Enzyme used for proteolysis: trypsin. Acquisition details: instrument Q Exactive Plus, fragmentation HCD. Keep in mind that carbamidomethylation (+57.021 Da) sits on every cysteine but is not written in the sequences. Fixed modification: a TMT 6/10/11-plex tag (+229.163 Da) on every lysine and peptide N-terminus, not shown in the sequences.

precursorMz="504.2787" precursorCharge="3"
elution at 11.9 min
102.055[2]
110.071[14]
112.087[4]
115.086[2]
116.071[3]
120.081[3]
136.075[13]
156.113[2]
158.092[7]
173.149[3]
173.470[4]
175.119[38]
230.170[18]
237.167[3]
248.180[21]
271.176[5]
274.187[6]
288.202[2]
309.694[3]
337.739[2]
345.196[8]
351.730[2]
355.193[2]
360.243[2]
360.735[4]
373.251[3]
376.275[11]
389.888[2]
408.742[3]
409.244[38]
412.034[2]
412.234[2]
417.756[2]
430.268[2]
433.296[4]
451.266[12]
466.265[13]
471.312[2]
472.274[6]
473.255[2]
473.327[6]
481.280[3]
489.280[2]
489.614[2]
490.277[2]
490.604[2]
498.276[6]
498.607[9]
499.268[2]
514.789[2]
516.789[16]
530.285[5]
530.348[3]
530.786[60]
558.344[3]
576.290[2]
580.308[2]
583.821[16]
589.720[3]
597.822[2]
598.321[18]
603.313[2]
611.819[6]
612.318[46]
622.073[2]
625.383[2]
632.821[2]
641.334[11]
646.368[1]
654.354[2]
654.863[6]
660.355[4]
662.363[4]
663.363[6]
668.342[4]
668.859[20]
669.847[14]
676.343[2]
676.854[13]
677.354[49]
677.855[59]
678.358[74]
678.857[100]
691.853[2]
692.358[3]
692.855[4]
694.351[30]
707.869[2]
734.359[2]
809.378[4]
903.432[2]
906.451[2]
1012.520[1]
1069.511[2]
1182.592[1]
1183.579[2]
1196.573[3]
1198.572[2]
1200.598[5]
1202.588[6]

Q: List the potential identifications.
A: DKDNEYLR (0.99)

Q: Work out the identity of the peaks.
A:
Imm-E	102.055
Imm-R-NH3	112.087
Imm-Y	136.075
y_1-NH3	158.092
y_1	175.119
whole tag	230.170
y_2-NH3	271.176
y_2	288.202
b_1	345.196
b_2^2+	351.730
b_3^2+	409.244
y_3	451.266
b_4^2+	466.265
precursor-H2O^3+	498.276
precursor-NH3^3+	498.607
b_5^2+	530.786
y_4	580.308
y_7^2+	583.821
b_6-H2O^2+	603.313
b_6^2+	612.318
b_7^2+	668.859
y_5-H2O	676.343
y_5	694.351
y_6	809.378